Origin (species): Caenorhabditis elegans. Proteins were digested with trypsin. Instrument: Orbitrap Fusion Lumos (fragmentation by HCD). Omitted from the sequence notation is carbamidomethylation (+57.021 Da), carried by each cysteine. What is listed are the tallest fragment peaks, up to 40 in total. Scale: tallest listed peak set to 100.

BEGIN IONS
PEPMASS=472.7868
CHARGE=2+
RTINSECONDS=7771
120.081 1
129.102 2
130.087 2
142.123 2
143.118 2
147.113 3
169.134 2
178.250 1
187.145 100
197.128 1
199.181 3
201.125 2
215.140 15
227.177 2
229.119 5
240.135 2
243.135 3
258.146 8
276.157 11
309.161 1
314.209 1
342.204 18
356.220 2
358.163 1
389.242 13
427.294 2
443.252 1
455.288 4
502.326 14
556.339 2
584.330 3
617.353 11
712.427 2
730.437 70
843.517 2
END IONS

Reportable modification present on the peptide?
No modifications to list.

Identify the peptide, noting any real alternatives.
TILDILEK, very strong

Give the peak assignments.
y1 +K 147.113; y2 +E 276.157; y3 +L 389.242; y4 +I 502.326; y5 +D 617.353; y6 +L 730.437; y7 +I 843.517; b2 +TI 215.140; b4 +LD 443.252; b5 +I 556.339; y1-H2O 129.102; y1-NH3 130.087; y2-H2O 258.146; y6-H2O 712.427; b2-H2O 197.128; a2 187.145; internal IL-CO 199.181; internal LD-CO 201.125; internal IL 227.177; internal LD 229.119; internal LE 243.135; internal ILD 342.204; internal ILE 356.220; internal ILDI 455.288

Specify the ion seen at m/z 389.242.
The peak at m/z 389.242 is y3: the last 3 residues (LEK), charge 1+.